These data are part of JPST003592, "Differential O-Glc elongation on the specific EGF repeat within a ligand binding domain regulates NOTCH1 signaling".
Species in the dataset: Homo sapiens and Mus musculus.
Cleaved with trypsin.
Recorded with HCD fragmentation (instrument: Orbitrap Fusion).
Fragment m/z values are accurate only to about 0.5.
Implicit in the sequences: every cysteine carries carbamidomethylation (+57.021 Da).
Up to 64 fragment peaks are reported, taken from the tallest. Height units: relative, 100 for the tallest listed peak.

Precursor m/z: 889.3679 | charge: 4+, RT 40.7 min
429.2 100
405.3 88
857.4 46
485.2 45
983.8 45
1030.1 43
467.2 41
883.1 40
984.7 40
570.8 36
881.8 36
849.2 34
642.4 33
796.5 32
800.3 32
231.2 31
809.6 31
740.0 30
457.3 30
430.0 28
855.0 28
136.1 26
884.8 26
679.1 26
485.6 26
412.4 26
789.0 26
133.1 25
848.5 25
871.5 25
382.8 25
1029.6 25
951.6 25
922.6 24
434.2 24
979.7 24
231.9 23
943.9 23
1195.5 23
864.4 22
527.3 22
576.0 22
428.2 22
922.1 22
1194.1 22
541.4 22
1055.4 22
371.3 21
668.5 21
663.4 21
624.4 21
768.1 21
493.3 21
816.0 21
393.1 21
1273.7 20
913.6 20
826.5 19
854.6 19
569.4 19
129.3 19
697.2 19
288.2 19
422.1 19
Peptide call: AICTCPSGYTGPACSQDVDECALGAN[Deamidated]PCEHAGK
Certainty: 35%
Could also be: AICTCPSGYTGPACSQ[Deamidated]DVDECALGANPCEHAGK, 5%
The doubt is over which residue is modified.
Identified fragments for the first candidate: 412.4 y4, 541.4 y5, 457.3 y8²⁺, 1030.1 y19²⁺, 1194.1 y22²⁺, 796.5 y22³⁺, 849.2 y24³⁺, 951.6 y27³⁺, 983.8 y28³⁺, 428.2 b4-H2O, 922.6 y17²⁺ or y26³⁺, 136.1 imm Y